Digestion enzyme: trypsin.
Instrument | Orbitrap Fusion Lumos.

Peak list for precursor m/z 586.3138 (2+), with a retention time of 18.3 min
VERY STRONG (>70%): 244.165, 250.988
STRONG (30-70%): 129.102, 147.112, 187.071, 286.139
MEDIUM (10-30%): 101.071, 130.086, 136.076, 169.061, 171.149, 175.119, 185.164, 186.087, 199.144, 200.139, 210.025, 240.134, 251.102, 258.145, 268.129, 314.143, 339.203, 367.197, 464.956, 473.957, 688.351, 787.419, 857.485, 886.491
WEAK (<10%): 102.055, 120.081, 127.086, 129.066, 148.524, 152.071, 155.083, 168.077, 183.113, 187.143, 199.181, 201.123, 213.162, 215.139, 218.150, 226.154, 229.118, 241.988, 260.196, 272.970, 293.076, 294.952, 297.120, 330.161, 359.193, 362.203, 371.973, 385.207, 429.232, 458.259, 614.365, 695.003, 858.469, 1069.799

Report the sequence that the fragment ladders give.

The precursor m/z of 586.3138 at charge 2+ translates to a neutral mass of 1170.613 Da.

y series | from C-terminus | start H2O + H+ (19.018):
y1 147.112: +128.094 = K
y2 244.165: +97.053 = P
y3 359.193: +115.028 = D
y4 458.259: +99.066 = V
y6 688.351: +230.092 = a gap, perhaps E + T, or M + V
y7 787.419: +99.068 = V
y8 886.491: +99.072 = V
What is left from the last y ion to MH+: 285.13 = a gap, perhaps E + R, or V + W

b series, N-terminal residue first, counted from a proton (1.007):
b ion 187.071: +186.064 = a gap, perhaps W, or A + D, or E + G
b ion 286.139: +99.068 = V
b ion 385.207: +99.068 = V

Combined: <186.064>VVV<230.092>VDPK. These steps give only the mass of each gap.

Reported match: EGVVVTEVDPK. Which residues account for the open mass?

186.064 = EG (calculated 186.064)
230.092 = TE (calculated 230.090)
The peptide's calculated mass is 1170.613 Da.

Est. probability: 99%
Labelled peaks:
| m/z | ion |
|---|---|
| 102.06 | a1 |
| 129.10 | y1-H2O |
| 130.09 | y1-NH3 |
| 147.11 | y1 |
| 169.06 | b2-H2O |
| 171.15 | int. VV-CO |
| 183.11 | int. VT-H2O |
| 187.07 | b2 |
| 199.14 | int. VV |
| 201.12 | int. VT |
| 226.15 | y2-H2O |
| 229.12 | int. EV |
| 244.17 | y2 |
| 258.15 | a3 |
| 268.13 | b3-H2O |
| 286.14 | b3 |
| 359.19 | y3 |
| 367.20 | b4-H2O |
| 385.21 | b4 |
| 429.23 | int. VVTE |
| 458.26 | y4 |
| 688.35 | y6 |
| 787.42 | y7 |
| 886.49 | y8 |